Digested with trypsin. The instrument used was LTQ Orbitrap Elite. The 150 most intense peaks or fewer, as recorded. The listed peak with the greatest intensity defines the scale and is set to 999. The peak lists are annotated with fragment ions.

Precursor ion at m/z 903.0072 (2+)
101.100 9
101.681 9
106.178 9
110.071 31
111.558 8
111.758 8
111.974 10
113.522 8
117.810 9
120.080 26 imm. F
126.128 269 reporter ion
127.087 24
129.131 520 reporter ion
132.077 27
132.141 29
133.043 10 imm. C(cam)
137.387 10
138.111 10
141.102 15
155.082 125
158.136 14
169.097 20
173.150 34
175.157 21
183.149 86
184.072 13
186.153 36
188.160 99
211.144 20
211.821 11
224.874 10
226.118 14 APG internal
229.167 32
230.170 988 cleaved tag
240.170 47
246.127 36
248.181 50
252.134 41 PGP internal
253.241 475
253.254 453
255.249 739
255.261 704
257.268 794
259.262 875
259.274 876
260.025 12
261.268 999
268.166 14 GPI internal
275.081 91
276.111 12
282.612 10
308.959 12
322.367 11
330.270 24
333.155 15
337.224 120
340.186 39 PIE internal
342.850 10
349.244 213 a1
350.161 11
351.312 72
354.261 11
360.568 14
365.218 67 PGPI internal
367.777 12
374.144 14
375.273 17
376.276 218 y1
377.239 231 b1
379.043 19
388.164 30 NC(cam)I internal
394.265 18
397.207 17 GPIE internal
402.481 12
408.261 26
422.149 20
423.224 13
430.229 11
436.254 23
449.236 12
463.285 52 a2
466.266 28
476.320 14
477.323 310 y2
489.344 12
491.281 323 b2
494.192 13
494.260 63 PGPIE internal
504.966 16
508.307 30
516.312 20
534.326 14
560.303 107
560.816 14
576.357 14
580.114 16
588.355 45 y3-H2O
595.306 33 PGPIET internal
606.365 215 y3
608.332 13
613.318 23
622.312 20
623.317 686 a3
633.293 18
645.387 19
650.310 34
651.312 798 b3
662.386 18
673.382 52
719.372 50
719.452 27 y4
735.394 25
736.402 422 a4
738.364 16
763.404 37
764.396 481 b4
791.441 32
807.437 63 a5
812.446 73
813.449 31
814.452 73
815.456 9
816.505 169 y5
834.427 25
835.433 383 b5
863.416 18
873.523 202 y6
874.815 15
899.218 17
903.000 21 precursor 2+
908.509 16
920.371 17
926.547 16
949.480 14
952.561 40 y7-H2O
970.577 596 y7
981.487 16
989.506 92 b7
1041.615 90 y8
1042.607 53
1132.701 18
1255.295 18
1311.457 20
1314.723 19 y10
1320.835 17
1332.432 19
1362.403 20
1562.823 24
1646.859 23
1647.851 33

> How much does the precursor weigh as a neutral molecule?
1804.000 Da, where the mass equals 2 times (m/z − 1.00728).

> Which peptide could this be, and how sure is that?
(tmt)-FNC(cam)IAPGPIETK(tmt) (99%)

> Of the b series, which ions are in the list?
b1, b2, b3, b4, b5 and b7.